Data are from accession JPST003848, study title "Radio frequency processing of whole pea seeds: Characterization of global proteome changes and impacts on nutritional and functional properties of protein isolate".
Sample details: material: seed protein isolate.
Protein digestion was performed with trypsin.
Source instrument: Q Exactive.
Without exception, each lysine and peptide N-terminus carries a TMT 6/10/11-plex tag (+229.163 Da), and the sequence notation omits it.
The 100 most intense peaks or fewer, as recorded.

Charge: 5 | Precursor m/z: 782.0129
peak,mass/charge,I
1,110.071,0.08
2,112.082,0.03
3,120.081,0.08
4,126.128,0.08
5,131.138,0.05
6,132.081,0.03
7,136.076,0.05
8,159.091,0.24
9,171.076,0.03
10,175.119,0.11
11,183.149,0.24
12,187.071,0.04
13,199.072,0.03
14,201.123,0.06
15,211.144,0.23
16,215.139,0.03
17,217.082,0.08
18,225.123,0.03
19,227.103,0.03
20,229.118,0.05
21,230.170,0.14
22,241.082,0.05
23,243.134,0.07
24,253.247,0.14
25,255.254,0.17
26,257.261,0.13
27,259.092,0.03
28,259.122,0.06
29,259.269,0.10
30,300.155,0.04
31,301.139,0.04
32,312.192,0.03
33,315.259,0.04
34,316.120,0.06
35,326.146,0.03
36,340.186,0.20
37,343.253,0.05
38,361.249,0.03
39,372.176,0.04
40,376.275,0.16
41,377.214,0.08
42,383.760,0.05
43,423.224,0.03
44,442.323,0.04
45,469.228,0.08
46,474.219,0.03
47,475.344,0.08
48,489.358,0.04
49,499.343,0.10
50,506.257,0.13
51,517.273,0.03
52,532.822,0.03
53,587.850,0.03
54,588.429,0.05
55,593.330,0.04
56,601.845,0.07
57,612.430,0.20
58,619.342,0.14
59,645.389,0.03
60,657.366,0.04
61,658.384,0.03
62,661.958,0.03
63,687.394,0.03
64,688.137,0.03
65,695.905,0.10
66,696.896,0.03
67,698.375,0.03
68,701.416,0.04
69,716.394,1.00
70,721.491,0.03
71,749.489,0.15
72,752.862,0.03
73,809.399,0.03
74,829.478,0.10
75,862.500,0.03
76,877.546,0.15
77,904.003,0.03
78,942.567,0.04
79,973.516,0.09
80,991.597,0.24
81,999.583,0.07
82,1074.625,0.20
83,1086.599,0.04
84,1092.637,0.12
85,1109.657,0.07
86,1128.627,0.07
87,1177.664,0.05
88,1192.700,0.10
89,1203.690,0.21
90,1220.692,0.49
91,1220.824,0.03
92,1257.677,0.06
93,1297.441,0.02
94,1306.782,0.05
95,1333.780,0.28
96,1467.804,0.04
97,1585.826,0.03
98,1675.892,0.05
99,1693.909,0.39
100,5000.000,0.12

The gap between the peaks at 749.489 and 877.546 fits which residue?
Gap of 128.057 observed, consistent with residue mass 128.059 for glutamine (Q).

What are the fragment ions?
716.394 = y6+, 1220.692 = b9+, 1693.909 = b14+, 1333.780 = b10+, 991.597 = b7+, 183.149 = internal-PL-CO, 159.091 = W immonium, 211.144 = internal-PL, 340.186 = internal-EPL, 612.430 = b4+, 1074.625 = b8-H2O+, 749.489 = b5+, 877.546 = b6+, 230.170 = tag ion, 619.342 = y5+, 506.257 = y4+, 1092.637 = b8+, 175.119 = y1+, 499.343 = b3+, 829.478 = y7+, 1192.700 = a9+, 695.905 = b11++, 217.082 = internal-TD, 469.228 = internal-EPLE, 110.071 = H immonium, 377.214 = y3+, 126.128 = tag reporter, 243.134 = internal-LE, 601.845 = b9-H2O++, 999.583 = y9+, 1128.627 = y10+, 1257.677 = y11+, 201.123 = internal-DI-CO, 131.138 = tag reporter, 343.253 = b1+, 229.118 = internal-DI, 1675.892 = b14-H2O+, 241.082 = internal-EE-H2O, 187.071 = internal-EG, 442.323 = b2+, 300.155 = internal-EGL, 372.176 = internal-LEE, 1467.804 = y13+, 315.259 = a1+, 942.567 = y8+, 687.394 = b11-NH3++, 215.139 = internal-IT, 259.092 = internal-EE, 658.384 = b10-H2O++, 227.103 = internal-EP, 904.003 = b15++, 225.123 = internal-LE-H2O, 199.072 = internal-TD-H2O, 721.491 = a5+

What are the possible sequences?
IVGLHQNTQIGSTDITDTWEPLEEGLLPLETTR
Est. probability: 0.99

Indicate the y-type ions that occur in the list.
y1, y3, y4, y5, y6, y7, y8, y9, y10, y11 and y13.

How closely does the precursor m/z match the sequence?
Theoretical m/z = 782.0125, thus error = +0.5 ppm.

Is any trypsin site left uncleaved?
Count: 0.

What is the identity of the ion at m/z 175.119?
Peak m/z 175.119 -> y1+: the last residue (R), charge 1+.